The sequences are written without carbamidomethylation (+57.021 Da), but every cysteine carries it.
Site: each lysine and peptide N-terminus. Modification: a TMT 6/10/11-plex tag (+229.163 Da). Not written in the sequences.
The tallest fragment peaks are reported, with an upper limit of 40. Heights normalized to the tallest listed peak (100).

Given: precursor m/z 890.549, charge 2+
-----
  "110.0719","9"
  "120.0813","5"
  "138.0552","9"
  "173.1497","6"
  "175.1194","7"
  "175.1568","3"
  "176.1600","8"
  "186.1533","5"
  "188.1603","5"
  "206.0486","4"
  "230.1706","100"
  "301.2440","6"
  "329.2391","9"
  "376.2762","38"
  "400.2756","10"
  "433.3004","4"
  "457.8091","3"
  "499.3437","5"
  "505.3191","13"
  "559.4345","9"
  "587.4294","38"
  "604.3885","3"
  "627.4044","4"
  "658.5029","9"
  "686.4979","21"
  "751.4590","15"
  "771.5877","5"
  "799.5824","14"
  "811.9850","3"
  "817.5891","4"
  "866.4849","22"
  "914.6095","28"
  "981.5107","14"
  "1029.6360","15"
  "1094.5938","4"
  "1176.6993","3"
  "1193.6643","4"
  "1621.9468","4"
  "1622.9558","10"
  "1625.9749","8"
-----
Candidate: KVIN(deam)DFVEK [almost certain]
Intensity explained: 75% | Backbone bonds with an ion: 8 of 8 | Order not shown by the fragments: none
Ion assignments: F immonium at 120.0813 | cleaved tag at 230.1706 | y1 at 376.2762 | b4(2+) at 457.8091 | y2 at 505.3191 | a1 at 559.4345 | b1 at 587.4294 | y3 at 604.3885 | a2 at 658.5029 | b2 at 686.4979 | y4 at 751.4590 | a3 at 771.5877 | b3 at 799.5824 | y5 at 866.4849 | b4 at 914.6095 | y6 at 981.5107 | b5 at 1029.6360 | y7 at 1094.5938 | b6 at 1176.6993 | y8 at 1193.6643

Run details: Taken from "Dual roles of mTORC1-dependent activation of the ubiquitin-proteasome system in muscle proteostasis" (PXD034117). Species sampled: Mus musculus. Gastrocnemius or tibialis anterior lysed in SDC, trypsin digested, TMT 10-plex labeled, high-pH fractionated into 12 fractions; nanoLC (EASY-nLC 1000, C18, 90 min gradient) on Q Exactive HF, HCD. The sample: material: skeletal muscle. The proteins were cleaved with trypsin. Acquired on Q Exactive HF.